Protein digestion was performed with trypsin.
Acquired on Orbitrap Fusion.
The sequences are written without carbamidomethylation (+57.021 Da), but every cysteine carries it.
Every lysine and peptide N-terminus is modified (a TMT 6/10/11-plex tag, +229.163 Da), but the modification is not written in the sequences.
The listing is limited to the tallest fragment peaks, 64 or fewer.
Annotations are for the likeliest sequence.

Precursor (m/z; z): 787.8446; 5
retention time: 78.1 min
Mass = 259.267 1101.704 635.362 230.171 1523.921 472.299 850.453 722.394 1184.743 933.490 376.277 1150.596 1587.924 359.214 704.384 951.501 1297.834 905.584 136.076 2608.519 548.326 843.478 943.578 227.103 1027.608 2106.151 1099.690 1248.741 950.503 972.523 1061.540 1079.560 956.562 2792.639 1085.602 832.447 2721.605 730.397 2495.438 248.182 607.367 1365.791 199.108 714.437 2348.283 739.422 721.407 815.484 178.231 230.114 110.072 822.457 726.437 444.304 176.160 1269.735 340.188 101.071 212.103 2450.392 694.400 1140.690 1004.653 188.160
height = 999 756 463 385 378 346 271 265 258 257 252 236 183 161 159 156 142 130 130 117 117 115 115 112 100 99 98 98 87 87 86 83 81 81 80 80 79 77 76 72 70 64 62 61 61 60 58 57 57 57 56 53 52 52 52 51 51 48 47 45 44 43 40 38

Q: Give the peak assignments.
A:
376.28: y(1)+
548.33: y(3)+
905.58: y(4)+
1004.65: y(5)+
1101.70: y(6)+
1248.74: y(7)+
1587.92: y(10)+
359.21: b(1)+
472.30: b(2)+
635.36: b(3)+
722.39: b(4)+
850.45: b(5)+
951.50: b(6)+
1079.56: b(7)+
1150.60: b(8)+
2106.15: b(14)+
2348.28: b(16)+
1184.74: y(7)-CH4SO+
1297.83: y(8)-CH4SO+
1523.92: y(10)-CH4SO+
2495.44: y(16)-CH4SO+
2608.52: y(17)-CH4SO+
2721.61: y(18)-CH4SO+
2792.64: y(19)-CH4SO+
704.38: b(4)-H2O+
832.45: b(5)-H2O+
933.49: b(6)-H2O+
1061.54: b(7)-H2O+
444.30: a(2)+
607.37: a(3)+
694.40: a(4)+
822.46: a(5)+
199.11: internal EP-CO
212.10: internal QT-H2O
227.10: internal EP
230.11: internal QT
340.19: internal IEP
714.44: internal LNKE
726.44: internal PVKGD
730.40: internal NKEE
101.07: immonium Q
136.08: immonium Y
230.17: tag ion

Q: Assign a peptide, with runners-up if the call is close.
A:
1. ELYSQTQAILNKEEIEPEIM(ox)PVKGDK, 99%

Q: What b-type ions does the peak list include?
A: b1, b2, b3, b4, b5, b6, b7, b8, b14 and b16.

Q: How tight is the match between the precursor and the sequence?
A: +2.1 ppm, based on a calculated m/z of 787.8430.

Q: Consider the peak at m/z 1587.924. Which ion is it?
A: What appears at m/z 1587.924 is y(10)+, namely the last 10 residues (PEIMPVKGDK), charge 1+.